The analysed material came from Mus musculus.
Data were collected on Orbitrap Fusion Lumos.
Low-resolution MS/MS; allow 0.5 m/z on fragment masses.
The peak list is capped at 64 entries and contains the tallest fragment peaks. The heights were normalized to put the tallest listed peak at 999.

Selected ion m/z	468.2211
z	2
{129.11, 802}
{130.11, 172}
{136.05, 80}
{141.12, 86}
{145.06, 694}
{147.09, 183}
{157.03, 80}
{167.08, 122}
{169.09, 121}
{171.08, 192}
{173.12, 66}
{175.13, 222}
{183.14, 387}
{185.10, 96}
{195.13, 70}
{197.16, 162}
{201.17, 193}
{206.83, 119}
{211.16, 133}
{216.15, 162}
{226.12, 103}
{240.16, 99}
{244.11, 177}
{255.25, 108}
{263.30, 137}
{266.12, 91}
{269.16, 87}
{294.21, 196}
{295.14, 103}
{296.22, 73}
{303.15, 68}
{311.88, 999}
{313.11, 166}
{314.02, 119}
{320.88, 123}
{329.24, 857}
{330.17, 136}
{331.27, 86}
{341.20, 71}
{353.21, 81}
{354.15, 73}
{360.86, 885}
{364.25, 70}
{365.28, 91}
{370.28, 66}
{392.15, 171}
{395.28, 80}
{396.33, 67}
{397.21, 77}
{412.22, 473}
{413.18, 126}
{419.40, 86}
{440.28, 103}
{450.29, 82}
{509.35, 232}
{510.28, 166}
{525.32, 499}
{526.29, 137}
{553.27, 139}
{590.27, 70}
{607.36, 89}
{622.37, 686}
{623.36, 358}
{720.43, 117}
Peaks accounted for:
y1+ +R: 175.13
y3+ +PG: 329.24
y4+ +T[Phospho]: 510.28
y5+ +L: 623.36
y6+ +P: 720.43
y6++: 360.86
b2+ +SG: 145.06
b3+ +A: 216.15
b6+ +PLT[Phospho]: 607.36
y4-H3PO4+: 412.22
y5-H3PO4+: 525.32
y5-H2O++: 303.15
y6-H3PO4+: 622.37
y6-H3PO4++: 311.88
b6-H3PO4+: 509.35
b6-NH3+: 590.27
prec-H3PO4++: 419.40
y4-H3PO4+ M+1: 413.18
y5-H3PO4+ M+1: 526.29
Ranking:
  SGAPLT[Phospho]PGR [very strong]
PTMs: phosphorylation on T6 | Error: +0.3 ppm | Bonds covered: 6 of 8 | Protein: Cell death-inducing p53-target protein 1 (Cdip1, Q9DB75) | Residues: 22-30 | Species: Mus musculus | Neutral mass: 934.428 Da | Order not shown by the fragments: S1-G2, P7-G8